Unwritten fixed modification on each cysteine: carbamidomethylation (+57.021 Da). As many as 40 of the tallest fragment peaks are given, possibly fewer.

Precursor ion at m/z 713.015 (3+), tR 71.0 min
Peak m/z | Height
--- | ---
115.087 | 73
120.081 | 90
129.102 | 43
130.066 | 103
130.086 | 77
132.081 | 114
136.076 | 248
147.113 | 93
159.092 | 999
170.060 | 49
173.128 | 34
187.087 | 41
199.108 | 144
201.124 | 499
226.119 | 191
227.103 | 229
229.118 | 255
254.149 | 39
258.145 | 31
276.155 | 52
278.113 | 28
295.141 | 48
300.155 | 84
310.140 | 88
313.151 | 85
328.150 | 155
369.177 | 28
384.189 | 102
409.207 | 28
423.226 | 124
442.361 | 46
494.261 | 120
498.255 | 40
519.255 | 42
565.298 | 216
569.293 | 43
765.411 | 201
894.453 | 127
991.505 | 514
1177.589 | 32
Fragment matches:
| m/z | ion |
|---|---|
| 147.113 | y1 +K |
| 276.155 | y2 +E |
| 423.226 | y3 +F |
| 494.261 | y4 +A |
| 565.298 | y5 +A |
| 765.411 | y7 +TV |
| 894.453 | y8 +E |
| 991.505 | y9 +P |
| 1177.589 | y10 +W |
| 229.118 | b2 +DL |
| 300.155 | b3 +A |
| 129.102 | y1-H2O |
| 130.086 | y1-NH3 |
| 258.145 | y2-H2O |
| 201.124 | a2 |
| 199.108 | PE-CO internal |
| 226.119 | PQ internal |
| 227.103 | PE internal |
| 295.141 | PQS-H2O internal |
| 310.140 | PET-H2O internal |
| 313.151 | PQS internal |
| 328.150 | PET internal |
| 384.189 | PQSA internal |
| 498.255 | PETVA internal |
| 569.293 | PETVAA internal |
| 120.081 | imm F |
| 136.076 | imm Y |
| 159.092 | imm W |
Sequence: DLANPQSAYWPETVAAFEK 0.99
PTMs: none | Elemental formula: C98H141N23O31 | Monoisotopic mass: 2136.0164 Da | Cleavage: one end was not made by the enzyme | Order not shown by the fragments: D1-L2, N4-Y9, T13-V14

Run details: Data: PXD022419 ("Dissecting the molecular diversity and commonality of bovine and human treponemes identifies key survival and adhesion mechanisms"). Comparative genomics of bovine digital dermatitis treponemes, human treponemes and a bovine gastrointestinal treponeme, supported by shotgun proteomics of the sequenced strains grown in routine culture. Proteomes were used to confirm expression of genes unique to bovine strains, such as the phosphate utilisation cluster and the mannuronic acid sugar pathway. Experimental condition: material: cell pellet. The proteins had been digested by trypsin. These spectra were measured on Q Exactive.